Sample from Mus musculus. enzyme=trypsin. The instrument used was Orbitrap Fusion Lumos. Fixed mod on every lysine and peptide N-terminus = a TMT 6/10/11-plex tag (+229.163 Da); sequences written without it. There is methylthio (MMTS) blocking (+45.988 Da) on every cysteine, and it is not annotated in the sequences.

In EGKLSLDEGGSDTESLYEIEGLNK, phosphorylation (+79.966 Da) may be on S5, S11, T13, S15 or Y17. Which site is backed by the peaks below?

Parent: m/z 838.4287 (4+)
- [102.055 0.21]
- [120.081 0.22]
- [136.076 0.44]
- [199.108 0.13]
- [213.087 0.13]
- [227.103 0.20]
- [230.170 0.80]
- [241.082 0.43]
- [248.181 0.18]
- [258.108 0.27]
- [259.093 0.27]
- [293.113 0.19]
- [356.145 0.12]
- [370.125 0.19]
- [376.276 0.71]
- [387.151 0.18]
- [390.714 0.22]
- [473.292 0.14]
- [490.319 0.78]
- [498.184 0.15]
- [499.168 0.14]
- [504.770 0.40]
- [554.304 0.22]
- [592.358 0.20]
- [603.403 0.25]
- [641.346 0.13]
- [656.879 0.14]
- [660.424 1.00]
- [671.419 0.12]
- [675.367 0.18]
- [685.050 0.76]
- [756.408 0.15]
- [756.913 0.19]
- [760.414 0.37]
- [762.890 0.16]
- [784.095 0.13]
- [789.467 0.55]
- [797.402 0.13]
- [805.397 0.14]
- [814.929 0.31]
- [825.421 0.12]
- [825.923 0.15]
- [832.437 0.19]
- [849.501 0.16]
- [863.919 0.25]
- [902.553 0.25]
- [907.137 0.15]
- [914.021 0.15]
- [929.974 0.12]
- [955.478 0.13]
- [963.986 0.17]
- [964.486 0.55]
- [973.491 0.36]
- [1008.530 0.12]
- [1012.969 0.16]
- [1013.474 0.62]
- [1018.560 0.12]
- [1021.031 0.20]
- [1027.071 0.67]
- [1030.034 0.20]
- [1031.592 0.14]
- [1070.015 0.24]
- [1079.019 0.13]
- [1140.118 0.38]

The signal assigned to b7(2+) at 641.346 and b10(2+) at 762.890 is compatible with S5 and not with S11. The site that agrees with b7(2+) at 641.346, b10(2+) at 762.890 and b12(2+) at 863.919 is S5 and not T13. The ions b7(2+) at 641.346, b10(2+) at 762.890 and b12(2+) at 863.919 fit S5 and not S15. Modified at S5: EGKLS[+79.9663]LDEGGSDTESLYEIEGLNK.

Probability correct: 99%
Identified fragments:
| m/z | ion |
|---|---|
| 102.055 | imm E |
| 136.076 | imm Y |
| 230.170 | tag ion |
| 293.113 | int. YE |
| 376.276 | y1 |
| 473.292 | y2-NH3 |
| 490.319 | y2 |
| 592.358 | b7-H3PO4(2+) |
| 603.403 | y3 |
| 641.346 | b7(2+) |
| 656.879 | b8-H3PO4(2+) |
| 660.424 | y4 |
| 762.890 | b10(2+) |
| 789.467 | y5 |
| 797.402 | b11-H2O(2+) |
| 814.929 | b12-H3PO4(2+) |
| 863.919 | b12(2+) |
| 902.553 | y6 |
| 929.974 | b14-H3PO4(2+) |
| 973.491 | b15-H3PO4(2+) |
| 1013.474 | b15-H2O(2+) |
| 1030.034 | b16-H3PO4(2+) |
| 1031.592 | y7 |
| 1070.015 | b16-H2O(2+) |
| 1079.019 | b16(2+) |